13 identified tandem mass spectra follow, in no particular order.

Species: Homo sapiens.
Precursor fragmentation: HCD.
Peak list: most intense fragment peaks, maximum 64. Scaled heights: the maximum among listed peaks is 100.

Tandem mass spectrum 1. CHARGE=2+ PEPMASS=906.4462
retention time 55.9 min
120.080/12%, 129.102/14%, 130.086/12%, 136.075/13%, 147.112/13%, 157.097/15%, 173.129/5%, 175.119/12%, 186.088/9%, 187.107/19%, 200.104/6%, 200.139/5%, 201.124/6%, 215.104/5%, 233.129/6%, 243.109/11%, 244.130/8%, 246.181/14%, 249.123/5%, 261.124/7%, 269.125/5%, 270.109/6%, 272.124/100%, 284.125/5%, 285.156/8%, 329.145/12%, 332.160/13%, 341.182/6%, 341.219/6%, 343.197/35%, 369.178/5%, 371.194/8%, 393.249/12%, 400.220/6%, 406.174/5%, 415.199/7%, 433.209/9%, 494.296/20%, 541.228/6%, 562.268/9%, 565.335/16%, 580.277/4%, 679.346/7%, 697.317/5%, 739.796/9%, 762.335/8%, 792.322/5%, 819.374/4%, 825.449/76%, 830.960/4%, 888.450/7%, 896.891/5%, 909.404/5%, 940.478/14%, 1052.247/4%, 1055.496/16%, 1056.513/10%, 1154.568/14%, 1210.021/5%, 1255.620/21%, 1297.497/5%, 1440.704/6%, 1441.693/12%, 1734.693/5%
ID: VGDVGQTVDDPYATFVK isolated at M+1
Probability correct: 0.90
Protein match: Cofilin-1 (CFL1, P23528)
Organism: Homo sapiens
Order taken from the database: V1-G2, G5-Q6, P11-Y12
Peak assignments:
m/z 147.11: y1 +K
m/z 246.18: y2 +V
m/z 393.25: y3 +F
m/z 494.30: y4 +T
m/z 565.34: y5 +A
m/z 825.45: y7 +PY
m/z 940.48: y8 +D
m/z 1055.50: y9 +D
m/z 1154.57: y10 +V
m/z 1255.62: y11 +T
m/z 1440.70: y13 +GQ
m/z 157.10: b2 +VG
m/z 272.12: b3 +D
m/z 371.19: b4 +V
m/z 130.09: y1-17
m/z 129.10: a2
m/z 244.13: a3
m/z 343.20: a4
m/z 173.13: int. TV-28
m/z 186.09: int. GQ
m/z 187.11: int. DV-28
m/z 201.12: int. TV
m/z 215.10: int. DV
m/z 233.13: int. PY-28
m/z 249.12: int. TF
m/z 261.12: int. PY
m/z 285.16: int. VGQ
m/z 329.15: int. GDVG
m/z 332.16: int. PYA
m/z 433.21: int. PYAT
m/z 580.28: int. PYATF
m/z 679.35: int. PYATFV
m/z 120.08: Imm-F
m/z 136.08: Imm-Y

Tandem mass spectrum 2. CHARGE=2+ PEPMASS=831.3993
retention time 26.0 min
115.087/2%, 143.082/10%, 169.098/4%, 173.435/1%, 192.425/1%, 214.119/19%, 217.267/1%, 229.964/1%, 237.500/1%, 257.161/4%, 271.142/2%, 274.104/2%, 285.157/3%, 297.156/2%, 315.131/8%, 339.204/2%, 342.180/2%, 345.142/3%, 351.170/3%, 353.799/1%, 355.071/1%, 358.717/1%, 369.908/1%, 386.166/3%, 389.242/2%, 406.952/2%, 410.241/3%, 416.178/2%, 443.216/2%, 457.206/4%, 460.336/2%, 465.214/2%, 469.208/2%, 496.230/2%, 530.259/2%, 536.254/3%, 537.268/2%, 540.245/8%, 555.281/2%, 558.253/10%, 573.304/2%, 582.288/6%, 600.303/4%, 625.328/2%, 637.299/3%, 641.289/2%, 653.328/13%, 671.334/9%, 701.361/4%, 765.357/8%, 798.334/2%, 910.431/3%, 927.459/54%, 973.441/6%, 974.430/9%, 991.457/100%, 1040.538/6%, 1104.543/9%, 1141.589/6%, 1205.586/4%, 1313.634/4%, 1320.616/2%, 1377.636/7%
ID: AAAAGDTLPEGATANGM[Oxidation]K
Probability correct: 0.99
Protein match: Solute carrier family 22 member 23 (SLC22A23, A1A5C7)
Organism: Homo sapiens
Order taken from the database: P9-E10, G11-A12, G16-K18
Peak assignments:
m/z 351.17: y3 +GM[Oxidation]K
m/z 465.21: y4 +N
m/z 536.25: y5 +A
m/z 637.30: y6 +T
m/z 765.36: y8 +GA
m/z 991.46: y10 +PE
m/z 496.23: y10(2+)
m/z 1104.54: y11 +L
m/z 1205.59: y12 +T
m/z 1320.62: y13 +D
m/z 1377.64: y14 +G
m/z 143.08: b2 +AA
m/z 214.12: b3 +A
m/z 285.16: b4 +A
m/z 342.18: b5 +G
m/z 457.21: b6 +D
m/z 558.25: b7 +T
m/z 671.33: b8 +L
m/z 573.30: y6-64
m/z 701.36: y8-64
m/z 927.46: y10-64
m/z 973.44: y10-18
m/z 974.43: y10-17
m/z 1040.54: y11-64
m/z 1141.59: y12-64
m/z 1313.63: y14-64
m/z 540.25: b7-18
m/z 653.33: b8-18
m/z 115.09: a2
m/z 257.16: a4
m/z 530.26: a7
m/z 271.14: int. AAAG
m/z 274.10: int. GDT
m/z 315.13: int. AAGD
m/z 345.14: int. AGDT

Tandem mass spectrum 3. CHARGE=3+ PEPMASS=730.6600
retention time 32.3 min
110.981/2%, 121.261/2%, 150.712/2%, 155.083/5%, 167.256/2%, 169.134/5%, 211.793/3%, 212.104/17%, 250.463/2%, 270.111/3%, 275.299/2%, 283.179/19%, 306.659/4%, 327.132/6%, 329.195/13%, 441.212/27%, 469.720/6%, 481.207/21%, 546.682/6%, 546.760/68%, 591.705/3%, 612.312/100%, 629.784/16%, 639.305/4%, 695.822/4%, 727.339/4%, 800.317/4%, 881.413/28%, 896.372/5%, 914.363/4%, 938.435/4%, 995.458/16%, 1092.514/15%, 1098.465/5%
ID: [Acetyl]-GPVGC[Carbamidomethyl]SEAGGPSPGGPGDPGEGPR
Probability correct: 0.90
Protein match: Aspartate beta-hydroxylase domain-containing protein 1 (ASPHD1, Q5U4P2)
Organism: Homo sapiens
Order taken from the database: G1-A8, P11-S12, P16-G17, P19-E21, G22-R24
Peak assignments:
m/z 329.20: y3 +GPR
m/z 612.31: y6 +PGE
m/z 306.66: y6(2+)
m/z 727.34: y7 +D
m/z 881.41: y9 +PG
m/z 441.21: y9(2+)
m/z 938.44: y10 +G
m/z 469.72: y10(2+)
m/z 995.46: y11 +G
m/z 1092.51: y12 +P
m/z 546.76: y12(2+)
m/z 695.82: y16(2+)
m/z 800.32: b8
m/z 914.36: b10 +GG
m/z 1098.47: b12 +PS
m/z 155.08: int. GP
m/z 212.10: int. GGP
m/z 270.11: int. PGD
m/z 327.13: int. GPGD
m/z 481.21: int. PGGPGD

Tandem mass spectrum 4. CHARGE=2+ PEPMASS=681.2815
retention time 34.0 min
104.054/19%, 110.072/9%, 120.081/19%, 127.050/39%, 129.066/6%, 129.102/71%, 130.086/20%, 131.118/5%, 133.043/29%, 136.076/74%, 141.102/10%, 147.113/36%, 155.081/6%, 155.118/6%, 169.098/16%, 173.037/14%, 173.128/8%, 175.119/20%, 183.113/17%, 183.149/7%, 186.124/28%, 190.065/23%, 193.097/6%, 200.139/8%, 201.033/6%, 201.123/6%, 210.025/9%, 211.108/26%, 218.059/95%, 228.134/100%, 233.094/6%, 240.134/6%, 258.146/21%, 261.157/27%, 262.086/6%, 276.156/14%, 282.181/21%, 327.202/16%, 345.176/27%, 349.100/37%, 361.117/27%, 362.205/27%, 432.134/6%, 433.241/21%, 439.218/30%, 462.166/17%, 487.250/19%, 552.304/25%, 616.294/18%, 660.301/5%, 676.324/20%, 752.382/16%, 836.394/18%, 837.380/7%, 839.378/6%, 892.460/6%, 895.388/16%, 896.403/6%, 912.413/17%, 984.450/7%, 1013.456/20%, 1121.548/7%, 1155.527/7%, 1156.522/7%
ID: C[Carbamidomethyl]GMTC[Carbamidomethyl]AELYEK
Probability correct: 0.99
Order taken from the database: C1-G2, A6-E7
Peak assignments:
m/z 147.11: y1 +K
m/z 276.16: y2 +E
m/z 439.22: y3 +Y
m/z 552.30: y4 +L
m/z 752.38: y6 +AE
m/z 912.41: y7 +C[Carbamidomethyl]
m/z 1013.46: y8 +T
m/z 218.06: b2 +C[Carbamidomethyl]G
m/z 349.10: b3 +M
m/z 129.10: y1-18
m/z 130.09: y1-17
m/z 258.15: y2-18
m/z 895.39: y7-17
m/z 432.13: b4-18
m/z 133.04: a1
m/z 190.07: a2
m/z 361.12: int. C[Carbamidomethyl]AE
m/z 462.17: int. TC[Carbamidomethyl]AE
m/z 104.05: Imm-M
m/z 136.08: Imm-Y

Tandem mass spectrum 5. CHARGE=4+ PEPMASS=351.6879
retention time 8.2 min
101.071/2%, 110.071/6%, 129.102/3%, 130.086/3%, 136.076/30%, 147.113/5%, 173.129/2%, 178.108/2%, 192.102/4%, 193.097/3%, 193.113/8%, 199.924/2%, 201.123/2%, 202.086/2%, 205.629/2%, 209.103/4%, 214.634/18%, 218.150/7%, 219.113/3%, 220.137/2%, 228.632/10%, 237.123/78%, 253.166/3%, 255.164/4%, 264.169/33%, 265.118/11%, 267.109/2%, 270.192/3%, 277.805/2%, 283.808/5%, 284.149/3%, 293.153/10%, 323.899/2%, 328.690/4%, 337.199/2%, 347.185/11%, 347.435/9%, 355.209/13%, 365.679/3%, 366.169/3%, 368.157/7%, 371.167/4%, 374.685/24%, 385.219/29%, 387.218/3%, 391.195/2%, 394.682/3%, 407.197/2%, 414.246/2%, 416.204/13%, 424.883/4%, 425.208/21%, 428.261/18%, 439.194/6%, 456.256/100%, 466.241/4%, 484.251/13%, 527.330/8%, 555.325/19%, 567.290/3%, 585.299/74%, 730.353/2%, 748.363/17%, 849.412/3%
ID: IRDAVTYTEHAK
Probability correct: 0.99
Protein match: Histone H4 (H4C1, P62805)
Organism: Homo sapiens
Order taken from the database: I1-R2
Peak assignments:
m/z 147.11: y1 +K
m/z 218.15: y2 +A
m/z 355.21: y3 +H
m/z 178.11: y3(2+)
m/z 484.25: y4 +E
m/z 585.30: y5 +T
m/z 293.15: y5(2+)
m/z 748.36: y6 +Y
m/z 374.69: y6(2+)
m/z 849.41: y7 +T
m/z 425.21: y7(2+)
m/z 283.81: y7(3+)
m/z 270.19: b2 +IR
m/z 385.22: b3 +D
m/z 193.11: b3(2+)
m/z 456.26: b4 +A
m/z 228.63: b4(2+)
m/z 555.33: b5 +V
m/z 328.69: b6(2+) +T
m/z 129.10: y1-18
m/z 130.09: y1-17
m/z 201.12: y2-17
m/z 337.20: y3-18
m/z 466.24: y4-18
m/z 567.29: y5-18
m/z 284.15: y5-18(2+)
m/z 730.35: y6-18
m/z 365.68: y6-18(2+)
m/z 366.17: y6-17(2+)
m/z 416.20: y7-18(2+)
m/z 253.17: b2-17
m/z 428.26: a4
m/z 527.33: a5
m/z 347.19: p-18(4+)
m/z 209.10: int. HA
m/z 237.12: int. TY-28
m/z 265.12: int. TY
m/z 267.11: int. EH
m/z 368.16: int. TEH
m/z 439.19: int. TEHA
m/z 110.07: Imm-H
m/z 136.08: Imm-Y
m/z 347.44: p-18(4+) 13C

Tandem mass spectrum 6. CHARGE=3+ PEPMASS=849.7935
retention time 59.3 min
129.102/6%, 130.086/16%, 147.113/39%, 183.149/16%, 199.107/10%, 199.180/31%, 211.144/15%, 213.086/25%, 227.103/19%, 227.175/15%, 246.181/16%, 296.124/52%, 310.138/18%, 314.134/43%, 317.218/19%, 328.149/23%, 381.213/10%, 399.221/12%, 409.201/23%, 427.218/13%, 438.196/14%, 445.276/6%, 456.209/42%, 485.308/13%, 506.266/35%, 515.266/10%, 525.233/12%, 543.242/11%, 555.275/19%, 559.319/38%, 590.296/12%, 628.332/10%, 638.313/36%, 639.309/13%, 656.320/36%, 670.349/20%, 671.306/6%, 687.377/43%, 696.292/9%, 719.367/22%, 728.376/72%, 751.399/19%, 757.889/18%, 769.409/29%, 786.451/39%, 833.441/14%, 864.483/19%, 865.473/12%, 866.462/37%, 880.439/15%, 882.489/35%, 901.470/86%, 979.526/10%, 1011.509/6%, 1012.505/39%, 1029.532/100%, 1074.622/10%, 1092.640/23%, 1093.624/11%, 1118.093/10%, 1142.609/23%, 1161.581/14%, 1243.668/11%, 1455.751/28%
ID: LLPETQSLPLPDTIQDVQNQAVK
Probability correct: 0.99
Protein match: Solute carrier family 22 member 12 (SLC22A12, Q96S37)
Organism: Homo sapiens
Order taken from the database: P3-S7, P9-L10, P11-D12
Peak assignments:
m/z 147.11: y1 +K
m/z 246.18: y2 +V
m/z 317.22: y3 +A
m/z 445.28: y4 +Q
m/z 559.32: y5 +N
m/z 687.38: y6 +Q
m/z 786.45: y7 +V
m/z 901.47: y8 +D
m/z 1029.53: y9 +Q
m/z 515.27: y9(2+)
m/z 1142.61: y10 +I
m/z 1243.67: y11 +T
m/z 1455.75: y13 +PD
m/z 728.38: y13(2+)
m/z 833.44: y15(2+) +PL
m/z 227.18: b2 +LL
m/z 769.41: b7
m/z 882.49: b8 +L
m/z 1092.64: b10 +PL
m/z 129.10: y1-18
m/z 130.09: y1-17
m/z 670.35: y6-17
m/z 1011.51: y9-18
m/z 1012.51: y9-17
m/z 506.27: y9-18(2+)
m/z 719.37: y13-18(2+)
m/z 751.40: b7-18
m/z 864.48: b8-18
m/z 865.47: b8-17
m/z 1074.62: b10-18
m/z 199.18: a2
m/z 183.15: int. LP-28
m/z 199.11: int. PE-28
m/z 211.14: int. LP
m/z 213.09: int. PD
m/z 227.10: int. PE
m/z 296.12: int. PDT-18
m/z 310.14: int. PET-18
m/z 314.13: int. PDT
m/z 328.15: int. PET
m/z 427.22: int. LPDT
m/z 456.21: int. PETQ
m/z 543.24: int. PETQS
m/z 555.28: int. PDTIQ

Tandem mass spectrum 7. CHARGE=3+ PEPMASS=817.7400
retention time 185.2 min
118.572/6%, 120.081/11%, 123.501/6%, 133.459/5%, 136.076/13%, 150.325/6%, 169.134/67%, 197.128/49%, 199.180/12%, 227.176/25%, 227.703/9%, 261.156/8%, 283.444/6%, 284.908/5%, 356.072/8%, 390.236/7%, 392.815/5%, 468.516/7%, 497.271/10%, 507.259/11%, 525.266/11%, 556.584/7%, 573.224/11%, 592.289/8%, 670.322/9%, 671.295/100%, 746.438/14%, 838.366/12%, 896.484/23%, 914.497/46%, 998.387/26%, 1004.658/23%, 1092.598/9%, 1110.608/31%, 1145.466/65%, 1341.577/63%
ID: LIYPSGPSVPVPVFC[Carbamidomethyl]DMTTEGGK
Probability correct: 0.90
Protein match: Microfibril-associated glycoprotein 4 (MFAP4, P55083)
Organism: Homo sapiens
Order taken from the database: P4-V9, P10-V11, P12-V13, D16-M17, T18-E20, G21-K23
Peak assignments:
m/z 261.16: y3 +GGK
m/z 592.29: y6 +TTE
m/z 838.37: y8 +DM
m/z 998.39: y9 +C[Carbamidomethyl]
m/z 1145.47: y10 +F
m/z 573.22: y10(2+)
m/z 1341.58: y12 +PV
m/z 671.30: y12(2+)
m/z 227.18: b2 +LI
m/z 390.24: b3 +Y
m/z 914.50: b9
m/z 1110.61: b11 +PV
m/z 896.48: b9-18
m/z 1092.60: b11-18
m/z 199.18: a2
m/z 169.13: int. VP-28
m/z 197.13: int. VP
m/z 525.27: int. PSGPSV
m/z 120.08: Imm-F
m/z 136.08: Imm-Y

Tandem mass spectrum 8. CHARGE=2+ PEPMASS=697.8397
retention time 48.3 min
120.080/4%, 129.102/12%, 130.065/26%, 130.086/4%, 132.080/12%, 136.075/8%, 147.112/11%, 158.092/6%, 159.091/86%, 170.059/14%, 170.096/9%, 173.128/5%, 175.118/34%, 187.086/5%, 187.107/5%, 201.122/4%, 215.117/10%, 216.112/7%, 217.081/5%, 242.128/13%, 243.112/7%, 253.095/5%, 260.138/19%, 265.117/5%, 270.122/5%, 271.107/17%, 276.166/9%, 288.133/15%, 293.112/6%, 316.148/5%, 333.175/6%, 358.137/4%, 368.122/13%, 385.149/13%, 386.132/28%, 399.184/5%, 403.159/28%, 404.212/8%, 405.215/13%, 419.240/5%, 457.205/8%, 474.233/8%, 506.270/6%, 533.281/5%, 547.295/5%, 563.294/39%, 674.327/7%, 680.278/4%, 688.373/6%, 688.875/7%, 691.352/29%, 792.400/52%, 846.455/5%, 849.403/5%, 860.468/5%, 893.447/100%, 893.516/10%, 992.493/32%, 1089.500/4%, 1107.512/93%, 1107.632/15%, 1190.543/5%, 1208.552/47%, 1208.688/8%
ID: WTDVTTQGSMIR
Probability correct: 0.99
Protein match: Prolow-density lipoprotein receptor-related protein 1 (LRP1, Q07954)
Organism: Homo sapiens
Order taken from the database: W1-T2, M10-I11
Peak assignments:
m/z 175.12: y1 +R
m/z 419.24: y3 +MI
m/z 506.27: y4 +S
m/z 563.29: y5 +G
m/z 691.35: y6 +Q
m/z 792.40: y7 +T
m/z 893.45: y8 +T
m/z 288.13: b2 +WT
m/z 403.16: b3 +D
m/z 158.09: y1-17
m/z 674.33: y6-17
m/z 270.12: b2-18
m/z 385.15: b3-18
m/z 260.14: a2
m/z 173.13: int. VT-28
m/z 201.12: int. VT
m/z 217.08: int. TD
m/z 316.15: int. TDV
m/z 159.09: Imm-W

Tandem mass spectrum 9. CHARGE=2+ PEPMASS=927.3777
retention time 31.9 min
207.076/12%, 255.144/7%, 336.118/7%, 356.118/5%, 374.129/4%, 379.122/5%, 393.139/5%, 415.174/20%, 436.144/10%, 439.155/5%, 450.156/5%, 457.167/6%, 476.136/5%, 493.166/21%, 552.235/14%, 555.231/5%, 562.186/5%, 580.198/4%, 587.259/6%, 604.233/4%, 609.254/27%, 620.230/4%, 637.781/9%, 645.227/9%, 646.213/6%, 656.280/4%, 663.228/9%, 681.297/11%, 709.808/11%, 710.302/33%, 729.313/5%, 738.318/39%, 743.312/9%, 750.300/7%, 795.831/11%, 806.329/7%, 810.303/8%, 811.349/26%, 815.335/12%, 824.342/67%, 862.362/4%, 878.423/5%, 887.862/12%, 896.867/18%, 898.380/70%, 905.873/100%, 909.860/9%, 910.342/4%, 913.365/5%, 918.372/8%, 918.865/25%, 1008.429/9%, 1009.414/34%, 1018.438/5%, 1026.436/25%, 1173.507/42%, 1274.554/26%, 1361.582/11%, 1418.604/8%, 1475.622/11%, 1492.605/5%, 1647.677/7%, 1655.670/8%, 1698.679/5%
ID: [Carbamyl]-YGDGGSTFQSTTGHC[Carbamidomethyl]VH
Probability correct: 0.99
Protein match: Heterogeneous nuclear ribonucleoprotein H (HNRNPH1, P31943)
Organism: Homo sapiens
Order taken from the database: none
Peak assignments:
m/z 255.14: y2 +VH
m/z 415.17: y3 +C[Carbamidomethyl]
m/z 552.24: y4 +H
m/z 609.25: y5 +G
m/z 710.30: y6 +T
m/z 811.35: y7 +T
m/z 898.38: y8 +S
m/z 1026.44: y9 +Q
m/z 1173.51: y10 +F
m/z 587.26: y10(2+)
m/z 1274.55: y11 +T
m/z 637.78: y11(2+)
m/z 1361.58: y12 +S
m/z 681.30: y12(2+)
m/z 1418.60: y13 +G
m/z 709.81: y13(2+)
m/z 1475.62: y14 +G
m/z 738.32: y14(2+)
m/z 795.83: y15(2+) +D
m/z 1647.68: y16 +G
m/z 824.34: y16(2+)
m/z 207.08: b1 +[Carbamyl]-Y
m/z 379.12: b3 +GD
m/z 436.14: b4 +G
m/z 493.17: b5 +G
m/z 580.20: b6 +S
m/z 1698.68: b16
m/z 1008.43: y9-18
m/z 1009.41: y9-17
m/z 729.31: y14-18(2+)
m/z 815.34: y16-18(2+)
m/z 562.19: b6-18
m/z 663.23: b7-18
m/z 810.30: b8-18
m/z 918.37: p-18(2+)
m/z 918.87: p-17(2+)

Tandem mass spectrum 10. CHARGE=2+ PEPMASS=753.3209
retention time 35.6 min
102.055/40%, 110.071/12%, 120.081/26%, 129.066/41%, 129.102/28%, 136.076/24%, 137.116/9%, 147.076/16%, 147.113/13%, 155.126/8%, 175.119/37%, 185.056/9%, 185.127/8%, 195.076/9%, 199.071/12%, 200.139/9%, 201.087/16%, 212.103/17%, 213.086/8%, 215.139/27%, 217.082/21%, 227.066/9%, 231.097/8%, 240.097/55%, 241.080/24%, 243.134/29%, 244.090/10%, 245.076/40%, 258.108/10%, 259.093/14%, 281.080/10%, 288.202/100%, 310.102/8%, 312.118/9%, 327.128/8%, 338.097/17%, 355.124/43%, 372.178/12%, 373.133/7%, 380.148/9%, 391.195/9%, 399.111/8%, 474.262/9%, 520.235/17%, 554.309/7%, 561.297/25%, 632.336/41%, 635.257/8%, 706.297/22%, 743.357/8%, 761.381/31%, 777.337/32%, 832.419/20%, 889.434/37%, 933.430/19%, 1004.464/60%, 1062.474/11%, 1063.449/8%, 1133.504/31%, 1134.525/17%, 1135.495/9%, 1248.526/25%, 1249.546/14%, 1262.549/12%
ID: EQDEN[Deamidated]GAEASADLR
Probability correct: 0.99
Protein match: Moesin (MSN, P26038)
Organism: Homo sapiens
Order taken from the database: E1-Q2, A11-D12
Peak assignments:
m/z 175.12: y1 +R
m/z 288.20: y2 +L
m/z 474.26: y4 +AD
m/z 561.30: y5 +S
m/z 632.34: y6 +A
m/z 761.38: y7 +E
m/z 832.42: y8 +A
m/z 889.43: y9 +G
m/z 1004.46: y10 +N[Deamidated]
m/z 1133.50: y11 +E
m/z 1248.53: y12 +D
m/z 258.11: b2 +EQ
m/z 373.13: b3 +D
m/z 743.36: y7-18
m/z 240.10: b2-18
m/z 241.08: b2-17
m/z 355.12: b3-18
m/z 102.06: a1
m/z 129.07: int. GA
m/z 201.09: int. AE
m/z 217.08: int. DE-28
m/z 227.07: int. DE-18
m/z 244.09: int. QD
m/z 245.08: int. DE

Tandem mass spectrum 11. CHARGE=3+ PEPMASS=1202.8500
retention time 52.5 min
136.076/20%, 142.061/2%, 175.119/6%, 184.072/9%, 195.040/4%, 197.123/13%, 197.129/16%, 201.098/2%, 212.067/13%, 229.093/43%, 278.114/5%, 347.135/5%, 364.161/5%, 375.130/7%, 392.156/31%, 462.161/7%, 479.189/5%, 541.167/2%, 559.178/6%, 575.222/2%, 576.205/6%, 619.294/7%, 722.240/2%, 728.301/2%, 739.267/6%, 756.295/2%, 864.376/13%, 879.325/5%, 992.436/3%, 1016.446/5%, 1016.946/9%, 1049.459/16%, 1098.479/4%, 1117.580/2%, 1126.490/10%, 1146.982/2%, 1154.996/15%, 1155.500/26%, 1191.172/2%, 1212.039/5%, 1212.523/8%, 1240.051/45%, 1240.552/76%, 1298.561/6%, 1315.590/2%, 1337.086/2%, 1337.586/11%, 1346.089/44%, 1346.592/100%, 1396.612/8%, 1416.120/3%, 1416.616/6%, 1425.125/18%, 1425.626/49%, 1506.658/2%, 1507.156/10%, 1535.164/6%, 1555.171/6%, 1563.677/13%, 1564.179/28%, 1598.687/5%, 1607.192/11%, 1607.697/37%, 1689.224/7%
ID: NNYSGGYGTP[Oxidation]DGLGGYGRGGGGSGGYYGQGGMSGGGWR
Probability correct: 0.85
Protein match: Heterogeneous nuclear ribonucleoprotein H3 (HNRNPH3, P31942)
Organism: Homo sapiens
Order taken from the database: G5-Y7, G8-Y26, G30-M32, S33-W37
Peak assignments:
m/z 175.12: y1 +R
m/z 619.29: y6
m/z 864.38: y9 +GGM
m/z 992.44: y10 +Q
m/z 1049.46: y11 +G
m/z 1212.52: y12 +Y
m/z 229.09: b2 +NN
m/z 392.16: b3 +Y
m/z 479.19: b4 +S
m/z 756.30: b7 +GGY
m/z 212.07: b2-17
m/z 375.13: b3-17
m/z 462.16: b4-17
m/z 575.22: b6-18
m/z 576.21: b6-17
m/z 739.27: b7-17
m/z 201.10: a2
m/z 364.16: a3
m/z 728.30: a7
m/z 278.11: int. GGY
m/z 136.08: Imm-Y

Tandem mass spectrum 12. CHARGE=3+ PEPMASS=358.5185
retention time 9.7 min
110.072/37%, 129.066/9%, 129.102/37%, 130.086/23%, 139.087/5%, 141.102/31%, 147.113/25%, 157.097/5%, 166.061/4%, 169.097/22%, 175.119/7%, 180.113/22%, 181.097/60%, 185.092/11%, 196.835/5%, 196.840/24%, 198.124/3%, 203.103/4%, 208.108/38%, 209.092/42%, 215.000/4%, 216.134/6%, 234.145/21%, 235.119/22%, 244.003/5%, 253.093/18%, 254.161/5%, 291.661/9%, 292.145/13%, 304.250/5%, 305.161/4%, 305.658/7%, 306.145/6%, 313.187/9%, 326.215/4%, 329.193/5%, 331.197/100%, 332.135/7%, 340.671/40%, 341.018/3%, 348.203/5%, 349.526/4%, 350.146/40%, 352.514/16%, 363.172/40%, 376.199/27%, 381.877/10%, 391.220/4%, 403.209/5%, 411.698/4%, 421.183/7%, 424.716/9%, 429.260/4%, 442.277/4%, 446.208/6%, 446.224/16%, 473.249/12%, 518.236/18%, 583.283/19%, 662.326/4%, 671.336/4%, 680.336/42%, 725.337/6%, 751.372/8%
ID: QPPAPHDPSK
Probability correct: 0.99
Protein match: Far upstream element-binding protein 2 (KHSRP, Q92945)
Organism: Homo sapiens
Order taken from the database: Q1-P2
Peak assignments:
m/z 147.11: y1 +K
m/z 234.15: y2 +S
m/z 331.20: y3 +P
m/z 446.22: y4 +D
m/z 583.28: y5 +H
m/z 292.15: y5(2+)
m/z 680.34: y6 +P
m/z 340.67: y6(2+)
m/z 751.37: y7 +A
m/z 424.72: y8(2+) +P
m/z 129.10: y1-18
m/z 130.09: y1-17
m/z 216.13: y2-18
m/z 313.19: y3-18
m/z 157.10: y3-18(2+)
m/z 662.33: y6-18
m/z 208.11: b2-18
m/z 209.09: b2-17
m/z 305.16: b3-18
m/z 306.15: b3-17
m/z 376.20: b4-18
m/z 305.66: b6-18(2+)
m/z 725.34: b7-18
m/z 363.17: b7-18(2+)
m/z 411.70: b8-18(2+)
m/z 198.12: a2
m/z 352.51: p-18(3+)
m/z 141.10: int. PA-28
m/z 169.10: int. PA
m/z 185.09: int. PS
m/z 235.12: int. PH
m/z 253.09: int. HD
m/z 350.15: int. PHD
m/z 403.21: int. PAPH
m/z 421.18: int. APHD
m/z 518.24: int. PAPHD
m/z 110.07: Imm-H

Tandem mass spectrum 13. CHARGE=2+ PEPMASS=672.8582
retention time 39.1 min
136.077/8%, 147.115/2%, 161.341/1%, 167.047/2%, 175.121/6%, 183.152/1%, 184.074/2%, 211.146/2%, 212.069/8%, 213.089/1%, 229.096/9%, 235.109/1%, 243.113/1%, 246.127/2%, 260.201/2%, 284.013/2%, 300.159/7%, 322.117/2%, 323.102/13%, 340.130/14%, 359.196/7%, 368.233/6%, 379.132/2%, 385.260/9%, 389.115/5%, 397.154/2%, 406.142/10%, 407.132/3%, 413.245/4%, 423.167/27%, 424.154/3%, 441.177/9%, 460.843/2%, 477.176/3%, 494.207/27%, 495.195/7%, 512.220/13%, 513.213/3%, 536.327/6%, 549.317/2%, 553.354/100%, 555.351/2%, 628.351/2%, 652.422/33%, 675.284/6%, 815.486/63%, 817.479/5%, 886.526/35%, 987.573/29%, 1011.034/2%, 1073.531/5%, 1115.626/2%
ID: [Carbamyl]-GEKTAYTKYLK
Probability correct: 0.90
Order taken from the database: G1-E2, K3-Y9
Peak assignments:
m/z 147.12: y1 +K
m/z 260.20: y2 +L
m/z 1115.63: y9
m/z 549.32: y9-18(2+)
m/z 212.07: b2-18
m/z 136.08: Imm-Y